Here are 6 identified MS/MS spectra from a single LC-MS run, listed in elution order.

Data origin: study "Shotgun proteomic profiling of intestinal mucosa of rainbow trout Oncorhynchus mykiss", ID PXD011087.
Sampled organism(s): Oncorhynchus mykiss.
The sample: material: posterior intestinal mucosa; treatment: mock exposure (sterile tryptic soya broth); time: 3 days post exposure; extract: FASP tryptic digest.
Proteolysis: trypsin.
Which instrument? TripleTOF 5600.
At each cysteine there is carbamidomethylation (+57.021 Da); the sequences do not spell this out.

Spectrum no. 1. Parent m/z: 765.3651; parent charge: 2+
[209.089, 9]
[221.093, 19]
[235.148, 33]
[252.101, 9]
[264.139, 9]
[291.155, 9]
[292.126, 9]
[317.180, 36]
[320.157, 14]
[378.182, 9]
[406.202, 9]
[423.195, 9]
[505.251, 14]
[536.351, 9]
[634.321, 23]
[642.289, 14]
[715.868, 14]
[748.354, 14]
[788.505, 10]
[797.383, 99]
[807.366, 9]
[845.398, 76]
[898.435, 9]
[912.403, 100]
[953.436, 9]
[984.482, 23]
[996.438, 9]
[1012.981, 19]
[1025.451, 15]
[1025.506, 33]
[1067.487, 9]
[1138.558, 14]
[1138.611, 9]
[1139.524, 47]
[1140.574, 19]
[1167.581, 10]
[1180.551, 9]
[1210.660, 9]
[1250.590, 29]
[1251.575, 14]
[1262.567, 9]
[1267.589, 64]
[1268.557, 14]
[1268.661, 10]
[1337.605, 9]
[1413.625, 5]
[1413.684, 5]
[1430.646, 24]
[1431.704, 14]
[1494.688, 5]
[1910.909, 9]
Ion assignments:
y7: 912.403
y6: 797.383
y11: 1267.589
y9: 1139.524
a2: 235.148
y8: 1025.506
y12: 1430.646
y5: 634.321
internal YG: 221.093
b3: 320.157
internal YGA: 292.126
b12-H2O: 1337.605
y12-NH3: 1413.625
Leading candidate: VYGANIDYSEKDR 0.99
Bonds covered: 8 of 12
Order taken from the database: S9-R13

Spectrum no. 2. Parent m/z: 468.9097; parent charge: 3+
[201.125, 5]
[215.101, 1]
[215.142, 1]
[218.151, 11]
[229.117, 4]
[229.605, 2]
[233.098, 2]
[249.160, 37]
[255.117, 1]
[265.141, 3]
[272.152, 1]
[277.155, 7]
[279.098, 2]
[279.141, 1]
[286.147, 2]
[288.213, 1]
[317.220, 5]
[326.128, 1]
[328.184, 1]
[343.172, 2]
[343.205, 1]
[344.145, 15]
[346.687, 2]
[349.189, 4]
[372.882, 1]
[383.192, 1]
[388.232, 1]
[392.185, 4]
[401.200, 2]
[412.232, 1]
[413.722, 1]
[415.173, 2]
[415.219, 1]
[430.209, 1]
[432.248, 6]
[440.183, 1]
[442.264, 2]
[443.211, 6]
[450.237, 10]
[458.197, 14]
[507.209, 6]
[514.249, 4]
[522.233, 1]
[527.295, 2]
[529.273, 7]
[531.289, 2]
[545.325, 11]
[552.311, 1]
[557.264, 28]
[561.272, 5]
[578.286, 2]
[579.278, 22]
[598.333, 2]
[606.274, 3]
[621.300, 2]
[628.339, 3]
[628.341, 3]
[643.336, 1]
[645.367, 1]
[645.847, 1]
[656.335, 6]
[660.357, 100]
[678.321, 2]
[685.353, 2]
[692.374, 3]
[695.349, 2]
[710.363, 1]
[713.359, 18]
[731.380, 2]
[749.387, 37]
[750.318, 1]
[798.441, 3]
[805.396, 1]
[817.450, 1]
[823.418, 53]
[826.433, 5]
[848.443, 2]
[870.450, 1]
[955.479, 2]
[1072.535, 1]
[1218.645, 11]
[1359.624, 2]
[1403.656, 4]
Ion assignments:
y7: 749.387
b5: 557.264
y5: 579.278
b7: 713.359
b4: 458.197
y11: 1218.645
y2: 218.151
y4: 450.237
a5: 529.273
b6: 656.335
y5-H2O: 561.272
y2-NH3: 201.125
b8: 826.433
y3: 349.189
y6: 692.374
a8: 798.441
a6: 628.339
y6++: 346.687
internal ADR: 343.172
y8: 848.443
internal GLET: 401.200
b4++: 229.605
b7-H2O: 695.349
y7-H2O: 731.380
b12-NH3++: 621.300
b9: 955.479
b4-H2O: 440.183
y10++: 552.311
b5++: 279.141
b8++: 413.722
Leading candidate: DADRVVGLETMAK 0.99
Bonds covered: 10 of 12
Order taken from the database: D1-A2, A12-K13

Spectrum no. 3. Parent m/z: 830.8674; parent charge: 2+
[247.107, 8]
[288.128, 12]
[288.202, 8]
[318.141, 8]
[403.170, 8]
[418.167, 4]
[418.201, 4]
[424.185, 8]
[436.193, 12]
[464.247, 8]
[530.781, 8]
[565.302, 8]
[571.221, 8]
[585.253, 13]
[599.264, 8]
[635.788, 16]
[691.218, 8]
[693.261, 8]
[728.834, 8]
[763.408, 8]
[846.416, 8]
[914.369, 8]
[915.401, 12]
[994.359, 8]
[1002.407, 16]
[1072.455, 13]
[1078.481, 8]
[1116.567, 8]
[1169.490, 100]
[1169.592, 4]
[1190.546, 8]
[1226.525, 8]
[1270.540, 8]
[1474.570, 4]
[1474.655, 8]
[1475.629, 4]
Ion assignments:
y10: 1169.490
y9: 1072.455
y10++: 585.253
y3: 436.193
y7: 914.369
y13: 1474.655
y4: 599.264
y11: 1270.540
Leading candidate: SVGFTPASGEEYTCR 0.99
Bonds covered: 7 of 14
Order taken from the database: S1-V2, G3-F4, A7-S8, G9-E11, T13-R15

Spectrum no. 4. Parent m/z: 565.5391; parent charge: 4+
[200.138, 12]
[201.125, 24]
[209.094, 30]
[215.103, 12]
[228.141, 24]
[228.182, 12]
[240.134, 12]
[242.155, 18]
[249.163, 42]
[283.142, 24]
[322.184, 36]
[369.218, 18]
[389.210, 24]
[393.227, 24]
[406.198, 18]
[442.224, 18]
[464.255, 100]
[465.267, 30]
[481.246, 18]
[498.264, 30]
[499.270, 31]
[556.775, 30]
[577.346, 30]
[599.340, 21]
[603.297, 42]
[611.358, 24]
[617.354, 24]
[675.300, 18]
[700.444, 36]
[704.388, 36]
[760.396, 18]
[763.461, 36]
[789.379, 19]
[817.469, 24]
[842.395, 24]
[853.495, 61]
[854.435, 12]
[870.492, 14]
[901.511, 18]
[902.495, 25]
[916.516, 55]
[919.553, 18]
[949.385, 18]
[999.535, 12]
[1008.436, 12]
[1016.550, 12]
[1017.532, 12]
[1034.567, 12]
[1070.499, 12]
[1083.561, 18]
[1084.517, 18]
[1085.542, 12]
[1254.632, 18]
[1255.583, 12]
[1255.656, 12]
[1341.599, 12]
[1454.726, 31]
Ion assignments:
y4: 464.255
y2: 322.184
b12: 1454.726
y5: 577.346
y3: 393.227
b10: 1254.632
Leading candidate: LQEEILQREDAENNLAAFR 0.90
Bonds covered: 6 of 18
Order taken from the database: L1-D10, A11-E12, F18-R19

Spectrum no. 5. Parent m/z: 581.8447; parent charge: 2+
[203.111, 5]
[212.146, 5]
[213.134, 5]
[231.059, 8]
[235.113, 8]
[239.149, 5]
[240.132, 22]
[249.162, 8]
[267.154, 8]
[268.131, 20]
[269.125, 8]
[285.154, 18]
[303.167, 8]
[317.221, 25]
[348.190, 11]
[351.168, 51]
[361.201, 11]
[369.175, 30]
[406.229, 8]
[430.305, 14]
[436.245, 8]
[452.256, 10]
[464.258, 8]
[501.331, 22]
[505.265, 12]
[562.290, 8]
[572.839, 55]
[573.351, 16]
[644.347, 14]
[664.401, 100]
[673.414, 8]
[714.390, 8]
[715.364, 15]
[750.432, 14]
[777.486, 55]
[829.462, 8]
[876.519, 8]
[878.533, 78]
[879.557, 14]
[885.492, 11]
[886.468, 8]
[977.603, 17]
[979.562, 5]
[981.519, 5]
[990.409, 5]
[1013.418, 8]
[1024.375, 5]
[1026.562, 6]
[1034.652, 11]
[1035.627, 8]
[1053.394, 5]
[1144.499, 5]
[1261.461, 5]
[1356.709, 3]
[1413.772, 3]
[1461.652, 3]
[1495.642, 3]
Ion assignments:
y6: 664.401
y8: 878.533
y7: 777.486
precursor-H2O++: 572.839
b4-NH3: 369.175
y3: 317.221
y5: 501.331
b3-NH3: 268.131
b3: 285.154
y9: 977.603
b7-H2O: 715.364
y4: 430.305
b6-H2O: 644.347
b9-H2O: 885.492
internal LYA: 348.190
b9-NH3: 886.468
Leading candidate: QGVTLYAIGIK 0.99
Bonds covered: 7 of 10
Order taken from the database: Q1-G2, G9-K11

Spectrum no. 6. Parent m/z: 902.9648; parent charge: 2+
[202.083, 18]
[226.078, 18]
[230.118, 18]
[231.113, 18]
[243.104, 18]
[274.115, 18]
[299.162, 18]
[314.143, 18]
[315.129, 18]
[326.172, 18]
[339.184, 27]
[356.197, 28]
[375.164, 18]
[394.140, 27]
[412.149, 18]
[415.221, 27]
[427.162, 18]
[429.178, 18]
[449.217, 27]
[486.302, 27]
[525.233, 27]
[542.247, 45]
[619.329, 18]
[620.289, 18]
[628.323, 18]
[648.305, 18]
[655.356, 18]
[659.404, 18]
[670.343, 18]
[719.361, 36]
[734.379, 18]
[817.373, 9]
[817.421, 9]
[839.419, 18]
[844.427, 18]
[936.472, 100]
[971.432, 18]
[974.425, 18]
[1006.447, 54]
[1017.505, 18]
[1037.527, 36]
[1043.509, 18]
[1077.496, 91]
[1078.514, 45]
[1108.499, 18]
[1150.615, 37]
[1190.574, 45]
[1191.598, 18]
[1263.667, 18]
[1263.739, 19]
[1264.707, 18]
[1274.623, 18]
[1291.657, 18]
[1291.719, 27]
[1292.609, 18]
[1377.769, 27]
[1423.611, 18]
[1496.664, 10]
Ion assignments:
y9: 936.472
b5: 542.247
y11: 1150.615
y10: 1037.527
internal QNI: 356.197
y4: 449.217
b5-NH3: 525.233
y12: 1263.667
b3: 315.129
b4-NH3: 412.149
b4: 429.178
y6: 619.329
b6: 655.356
y8: 839.419
Leading candidate: DAQNIIITPGYGLCAAK 0.99
Bonds covered: 9 of 16
Order taken from the database: D1-Q3, G10-Y11, G12-L13, C14-K17